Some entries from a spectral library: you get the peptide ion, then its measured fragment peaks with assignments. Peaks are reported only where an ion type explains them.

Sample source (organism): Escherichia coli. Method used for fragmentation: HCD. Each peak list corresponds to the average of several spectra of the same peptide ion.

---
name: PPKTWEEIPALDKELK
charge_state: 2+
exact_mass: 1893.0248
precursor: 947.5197
mz_values: [147.11,260.20,323.21,371.23,389.24,517.34,525.31,632.37,739.38,808.93,809.43,817.93,818.43,868.42,874.47,874.97,913.54,981.51,1262.69,1263.69,1284.72,1377.71,1378.72,1470.80,1471.79,1571.84,1572.84]
intensity_values: [28,34,41,27,25,45,20,19,19,35,44,52,100,32,40,69,74,83,20,21,18,30,41,21,23,18,27]
ion: ["y1","y2","b3","y3-H2O","y3","y4","internal PALDK","y5","b6","b14-H2O²⁺","b14-H2O²⁺ isotope","b14²⁺","b14²⁺ isotope","b7","b15²⁺","b15²⁺ isotope","y8","b8","b11","b11 isotope","y11","b12","b12 isotope","y12","y12 isotope","y13","y13 isotope"]
P(correct): 0.99

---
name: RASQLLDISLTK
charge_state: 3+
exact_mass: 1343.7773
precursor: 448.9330
mz_values: [101.07,116.07,129.10,130.09,147.11,230.15,248.16,298.14,315.18,316.15,361.25,415.24,430.27,443.24,528.33,539.30,556.32,561.36,676.39,784.43,789.47]
intensity_values: [7,15,42,12,29,7,29,13,7,10,10,16,7,100,45,9,78,19,54,12,16]
ion: ["imm. Q","y2-NH3²⁺","y1-H2O","y1-NH3","y1","y2-H2O","y2","internal DIS-H2O","b3","internal DIS","y3","a4","y4-H2O","b4","a5","b5-NH3","b5","y5","y6","b7","y7"]
P(correct): 0.99